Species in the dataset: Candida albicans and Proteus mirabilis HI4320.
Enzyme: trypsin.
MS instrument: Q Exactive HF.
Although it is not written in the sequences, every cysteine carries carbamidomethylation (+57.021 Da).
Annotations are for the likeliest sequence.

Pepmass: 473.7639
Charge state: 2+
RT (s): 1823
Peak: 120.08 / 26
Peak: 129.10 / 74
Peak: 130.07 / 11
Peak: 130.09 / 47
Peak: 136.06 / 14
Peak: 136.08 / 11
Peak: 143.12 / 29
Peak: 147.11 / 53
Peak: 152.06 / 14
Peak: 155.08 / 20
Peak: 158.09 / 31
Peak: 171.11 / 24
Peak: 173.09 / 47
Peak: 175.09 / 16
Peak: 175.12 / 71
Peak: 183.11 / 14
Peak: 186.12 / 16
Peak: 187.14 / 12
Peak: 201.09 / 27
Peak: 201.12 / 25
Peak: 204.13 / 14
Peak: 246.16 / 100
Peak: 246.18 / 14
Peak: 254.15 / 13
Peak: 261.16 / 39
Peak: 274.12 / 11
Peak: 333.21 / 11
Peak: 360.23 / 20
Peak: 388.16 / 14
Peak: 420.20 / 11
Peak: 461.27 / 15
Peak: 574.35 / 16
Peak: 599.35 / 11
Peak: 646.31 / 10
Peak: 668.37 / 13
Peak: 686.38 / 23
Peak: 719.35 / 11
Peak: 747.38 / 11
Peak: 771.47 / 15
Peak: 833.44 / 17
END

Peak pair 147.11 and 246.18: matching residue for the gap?
They sit 99.07 apart, and that matches valine (V) (residue mass 99.07).

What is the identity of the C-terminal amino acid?
Residue: lysine (K).

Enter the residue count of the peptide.
The peptide has 10 residues.

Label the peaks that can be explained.
y1 +K 147.11
y2 +V 246.18
y3 +S 333.21
y5 +GA 461.27
y6 +L 574.35
y9 +GSD 833.44
b2 +LG 171.11
y1-H2O 129.10
y1-NH3 130.09
a2 143.12

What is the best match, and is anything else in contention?
LGSDLGASVK
Est. probability: 99%

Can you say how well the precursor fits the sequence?
We calculate m/z 473.7638, so the error is +0.1 ppm.

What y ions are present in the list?
y1, y2, y3, y5, y6 and y9.

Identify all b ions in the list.
b2.